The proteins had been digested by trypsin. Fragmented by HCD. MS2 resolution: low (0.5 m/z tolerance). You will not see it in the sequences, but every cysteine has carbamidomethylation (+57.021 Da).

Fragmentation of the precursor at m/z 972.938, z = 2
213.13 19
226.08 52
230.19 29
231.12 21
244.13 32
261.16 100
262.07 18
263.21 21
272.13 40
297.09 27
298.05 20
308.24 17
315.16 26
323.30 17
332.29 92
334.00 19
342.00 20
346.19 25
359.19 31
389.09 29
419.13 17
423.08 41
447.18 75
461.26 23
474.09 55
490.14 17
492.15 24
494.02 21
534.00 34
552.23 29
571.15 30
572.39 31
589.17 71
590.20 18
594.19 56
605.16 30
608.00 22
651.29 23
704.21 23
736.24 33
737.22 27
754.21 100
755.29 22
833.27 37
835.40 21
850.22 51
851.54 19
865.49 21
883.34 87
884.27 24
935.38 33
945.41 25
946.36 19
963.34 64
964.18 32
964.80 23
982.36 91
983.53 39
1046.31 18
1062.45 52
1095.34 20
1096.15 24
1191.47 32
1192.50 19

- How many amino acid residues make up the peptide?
  Length: 16 residues.

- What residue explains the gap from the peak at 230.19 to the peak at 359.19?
  The gap is 129.00, which matches glutamate (E), residue mass 129.04.

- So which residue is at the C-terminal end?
  K (lysine).

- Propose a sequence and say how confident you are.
  KTEDDFNIVECFDANK
Confidence: confident

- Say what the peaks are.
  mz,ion
213.13,b2-NH3
230.19,b2
261.16,y2
315.16,y3-NH3
332.29,y3
342.00,b3-NH3
359.19,b3
447.18,y4
474.09,b4
571.15,b5-H2O
589.17,b5
590.20,b5 isotope
594.19,y5
605.16,y10^2+
736.24,b6
754.21,y6
755.29,y6 isotope
833.27,b7-NH3
850.22,b7
883.34,y7
884.27,y7 isotope
945.41,b8-H2O
963.34,b8
982.36,y8
983.53,y8 isotope
1062.45,b9
1095.34,y9
1191.47,b10

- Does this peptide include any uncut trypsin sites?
  It contains 1, located after K1.

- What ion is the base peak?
  The m/z 754.21 peak is y6, meaning the last 6 residues (CFDANK), charge 1+.

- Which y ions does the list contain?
  y2, y3, y4, y5, y6, y7, y8, y9 and y10.